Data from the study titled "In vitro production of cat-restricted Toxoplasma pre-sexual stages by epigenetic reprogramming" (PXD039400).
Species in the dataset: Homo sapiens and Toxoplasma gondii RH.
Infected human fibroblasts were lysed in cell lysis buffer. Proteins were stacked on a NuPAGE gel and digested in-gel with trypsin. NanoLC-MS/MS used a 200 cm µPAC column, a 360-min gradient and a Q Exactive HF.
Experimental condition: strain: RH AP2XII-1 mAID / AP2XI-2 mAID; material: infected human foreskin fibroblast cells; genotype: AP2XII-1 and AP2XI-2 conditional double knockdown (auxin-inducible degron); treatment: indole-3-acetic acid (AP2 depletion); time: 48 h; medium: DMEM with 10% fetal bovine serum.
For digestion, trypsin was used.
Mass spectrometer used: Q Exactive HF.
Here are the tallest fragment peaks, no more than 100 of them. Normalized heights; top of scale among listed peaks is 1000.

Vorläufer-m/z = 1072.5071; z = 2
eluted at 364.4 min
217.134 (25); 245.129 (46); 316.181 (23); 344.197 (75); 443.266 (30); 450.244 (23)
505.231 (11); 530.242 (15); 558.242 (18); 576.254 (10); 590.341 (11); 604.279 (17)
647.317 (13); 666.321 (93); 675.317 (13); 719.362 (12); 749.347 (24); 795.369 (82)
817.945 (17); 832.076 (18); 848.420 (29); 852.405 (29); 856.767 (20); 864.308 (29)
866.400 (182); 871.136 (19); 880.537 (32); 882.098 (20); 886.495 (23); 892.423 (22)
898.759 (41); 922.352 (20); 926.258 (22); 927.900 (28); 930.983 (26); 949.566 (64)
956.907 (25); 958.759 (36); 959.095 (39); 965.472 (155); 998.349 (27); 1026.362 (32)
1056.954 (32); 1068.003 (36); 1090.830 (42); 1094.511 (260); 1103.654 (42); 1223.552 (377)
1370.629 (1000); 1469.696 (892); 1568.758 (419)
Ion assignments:
450.244	y3
666.321	y5
795.369	y6
866.400	y7
965.472	y8
1094.511	y9
1223.552	y10
1370.629	y11
1469.696	y12
1568.758	y13
576.254	b5
675.317	b6
558.242	b5-H2O
217.134	internal-PF-CO
245.129	internal-PF
344.197	internal-PFV
443.266	internal-PFVV
505.231	internal-VFEE
Ranking:
* EMAPFVVFEEVAESEFQR (near certain)
Formula: C97H142N22O31S
Error: +3.0 ppm
Backbone bonds with an ion: 10 of 17
Taxon: Toxoplasma gondii
Stretches of unproven order: E1-F5, S14-E15, F16-R18